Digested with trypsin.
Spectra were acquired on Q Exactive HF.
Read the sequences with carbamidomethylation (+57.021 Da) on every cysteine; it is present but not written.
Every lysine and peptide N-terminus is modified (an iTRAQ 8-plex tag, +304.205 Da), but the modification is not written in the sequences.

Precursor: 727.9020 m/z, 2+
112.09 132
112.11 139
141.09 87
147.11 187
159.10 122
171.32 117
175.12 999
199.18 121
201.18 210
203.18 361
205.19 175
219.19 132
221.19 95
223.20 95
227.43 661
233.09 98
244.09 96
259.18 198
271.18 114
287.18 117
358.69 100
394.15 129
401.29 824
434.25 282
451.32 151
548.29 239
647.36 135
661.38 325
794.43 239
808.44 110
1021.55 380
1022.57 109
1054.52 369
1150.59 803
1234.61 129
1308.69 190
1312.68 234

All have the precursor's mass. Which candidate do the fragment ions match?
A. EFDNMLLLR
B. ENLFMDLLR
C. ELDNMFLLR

Selected: B, ENLFMDLLR.

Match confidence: secure
What each peak is: 112.09: imm R-NH3, 175.12: y1, 271.18: y2-NH3, 401.29: y3, 434.25: b1, 548.29: b2, 647.36: y5, 661.38: b3, 794.43: y6, 808.44: b4, 1021.55: y8, 1054.52: b6, 1150.59: b7-NH3